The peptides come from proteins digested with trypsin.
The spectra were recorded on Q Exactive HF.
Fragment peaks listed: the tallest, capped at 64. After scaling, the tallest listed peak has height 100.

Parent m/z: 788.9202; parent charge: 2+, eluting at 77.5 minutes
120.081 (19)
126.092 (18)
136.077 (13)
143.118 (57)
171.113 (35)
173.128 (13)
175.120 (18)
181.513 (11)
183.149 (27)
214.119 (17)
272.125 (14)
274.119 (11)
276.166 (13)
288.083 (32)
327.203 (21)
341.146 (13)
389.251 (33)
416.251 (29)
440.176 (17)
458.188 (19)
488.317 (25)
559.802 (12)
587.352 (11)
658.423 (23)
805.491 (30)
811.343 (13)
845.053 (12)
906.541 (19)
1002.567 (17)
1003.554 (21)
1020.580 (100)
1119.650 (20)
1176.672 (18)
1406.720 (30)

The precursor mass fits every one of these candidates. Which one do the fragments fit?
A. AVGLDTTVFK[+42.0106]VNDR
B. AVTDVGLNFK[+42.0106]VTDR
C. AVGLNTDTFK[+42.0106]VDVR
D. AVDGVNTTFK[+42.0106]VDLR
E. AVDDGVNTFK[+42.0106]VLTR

Select E (AVDDGVNTFK[+42.0106]VLTR). The b and y ion matches total 3 for A, 3 for B, 3 for C, 3 for D and 13 for E.

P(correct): 99%
Fragment annotation: 1020.58: y8 | 143.12: a2 | 171.11: b2 | 389.25: y3 | 288.08: int(DDG) | 1406.72: y12 | 805.49: y6 | 488.32: y4 | 658.42: y5 | 1003.55: y8-NH3 | 1119.65: y9 | 906.54: y7 | 120.08: imm F | 458.19: b5 | 126.09: imm K(ac)-NH3 | 1176.67: y10 | 175.12: y1 | 1002.57: y8-H2O | 214.12: int(VN) | 440.18: b5-H2O | 272.13: int(DGV) | 276.17: y2